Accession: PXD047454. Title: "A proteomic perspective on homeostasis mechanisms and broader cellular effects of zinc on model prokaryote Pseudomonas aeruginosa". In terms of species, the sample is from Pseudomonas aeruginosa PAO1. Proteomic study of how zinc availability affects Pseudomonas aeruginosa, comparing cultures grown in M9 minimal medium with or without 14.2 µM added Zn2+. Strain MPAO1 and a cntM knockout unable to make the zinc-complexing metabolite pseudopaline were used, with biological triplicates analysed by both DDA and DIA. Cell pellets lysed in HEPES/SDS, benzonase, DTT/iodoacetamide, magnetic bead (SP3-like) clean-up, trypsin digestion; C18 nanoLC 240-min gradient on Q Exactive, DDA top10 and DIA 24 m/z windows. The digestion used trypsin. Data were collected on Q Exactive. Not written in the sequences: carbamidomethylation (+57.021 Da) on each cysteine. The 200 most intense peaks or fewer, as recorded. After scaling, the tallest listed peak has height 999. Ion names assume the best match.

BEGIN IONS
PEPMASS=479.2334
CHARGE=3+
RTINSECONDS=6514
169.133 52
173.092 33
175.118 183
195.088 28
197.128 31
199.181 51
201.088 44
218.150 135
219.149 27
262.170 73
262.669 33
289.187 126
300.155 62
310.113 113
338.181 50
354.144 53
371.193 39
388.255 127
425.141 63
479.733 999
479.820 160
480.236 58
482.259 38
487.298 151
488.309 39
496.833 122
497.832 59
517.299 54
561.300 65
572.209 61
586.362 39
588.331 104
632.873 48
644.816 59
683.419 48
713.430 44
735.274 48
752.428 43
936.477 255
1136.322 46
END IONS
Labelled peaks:
218.15: y2 +AK
289.19: y3 +A
388.26: y4 +V
517.30: y5 +E
588.33: y6 +A
644.82: y12^2
572.21: b5
735.27: b6 +Y
300.16: internal-AEV
310.11: internal-DGH
371.19: internal-AEVA
425.14: internal-DGHD
Proposed peptide: FDGHDYLAEVAAK [confident]
Modified residues: none
Chemical formula: C65H94N16O21
Calculated monoisotopic mass: 1434.6779 Da
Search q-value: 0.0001
Protein: UDP-N-acetylmuramoyl-tripeptide--D-alanyl-D-alanine ligase (murF, Q9HVZ7)
Order taken from the database: D2-D5, A12-K13